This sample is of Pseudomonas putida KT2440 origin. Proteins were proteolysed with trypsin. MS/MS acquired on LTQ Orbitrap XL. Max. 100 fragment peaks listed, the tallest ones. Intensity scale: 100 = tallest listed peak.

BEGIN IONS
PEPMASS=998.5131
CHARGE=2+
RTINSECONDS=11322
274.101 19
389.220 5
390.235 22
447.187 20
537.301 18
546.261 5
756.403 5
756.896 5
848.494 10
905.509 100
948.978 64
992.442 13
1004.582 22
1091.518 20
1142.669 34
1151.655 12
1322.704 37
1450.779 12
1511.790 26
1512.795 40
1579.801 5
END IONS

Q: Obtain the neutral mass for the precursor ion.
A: From (m/z − 1.00728) × 2 we get 1995.012 Da.

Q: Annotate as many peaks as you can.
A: [(390.24, "y4"), (537.30, "y5 +F"), (848.49, "y8 +PTL"), (905.51, "y9 +G"), (1004.58, "y10 +V"), (1151.66, "y11 +F"), (1322.70, "y13 +GN"), (1450.78, "y14 +Q"), (1579.80, "y15 +E"), (948.98, "y18++ +PGY"), (546.26, "b5"), (992.44, "b9"), (1091.52, "b10 +V"), (447.19, "int. PGYE")]

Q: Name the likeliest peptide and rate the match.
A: VPGYEQGNFVGPTLFSGVK
ID confidence: 99%

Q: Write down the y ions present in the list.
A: y4, y5, y8, y9, y10, y11, y13, y14, y15 and y18.

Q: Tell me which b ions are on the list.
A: b5, b9 and b10.

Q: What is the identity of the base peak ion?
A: Peak at m/z 905.509, assigned y9: the last 9 residues (GPTLFSGVK), charge 1+.

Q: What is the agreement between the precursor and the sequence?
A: From the calculated m/z, 998.5124, an error of +0.7 ppm follows.